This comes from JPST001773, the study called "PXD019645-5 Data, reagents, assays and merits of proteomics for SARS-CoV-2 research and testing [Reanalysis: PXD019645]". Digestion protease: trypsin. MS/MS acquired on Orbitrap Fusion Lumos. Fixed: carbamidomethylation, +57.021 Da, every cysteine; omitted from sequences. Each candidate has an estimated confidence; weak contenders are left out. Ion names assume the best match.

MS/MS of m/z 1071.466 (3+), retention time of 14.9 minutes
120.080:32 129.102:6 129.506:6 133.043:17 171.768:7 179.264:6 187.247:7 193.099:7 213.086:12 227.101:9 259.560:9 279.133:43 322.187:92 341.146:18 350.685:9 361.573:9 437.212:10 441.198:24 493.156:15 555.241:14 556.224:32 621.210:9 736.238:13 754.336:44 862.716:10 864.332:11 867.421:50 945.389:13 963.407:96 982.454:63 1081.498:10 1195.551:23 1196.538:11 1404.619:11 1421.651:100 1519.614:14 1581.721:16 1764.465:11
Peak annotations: 322.19 -> y2+ +FR; 437.21 -> y3+ +D; 754.34 -> y6+ +SET; 867.42 -> y7+ +I; 982.45 -> y8+ +D; 1081.50 -> y9+ +V; 1195.55 -> y10+ +N; 1421.65 -> y12+ +PE; 493.16 -> b4+; 621.21 -> b5+ +Q; 736.24 -> b6+ +D; 864.33 -> b7+ +K; 963.41 -> b8+ +V; 1519.61 -> b26++; 1404.62 -> y12-NH3+; 945.39 -> b8-H2O+; 213.09 -> int. PD; 227.10 -> int. PE; 341.15 -> int. PEN; 441.20 -> int. PDID; 555.24 -> int. PENVD; 556.22 -> int. PDIDD; 120.08 -> imm(F); 133.04 -> imm(C(cam))
Call: DDFDQDKVPDIDDICPENVDISETDFR (99%)
Chemical formula: C135H202N34O55S
Theoretical neutral mass: 3211.3775 Da
Intensity explained: 82%
Observed mass: 3211.376 Da
Residues whose order the peaks leave open: D1-D4, P9-C15, P16-E17, S22-T24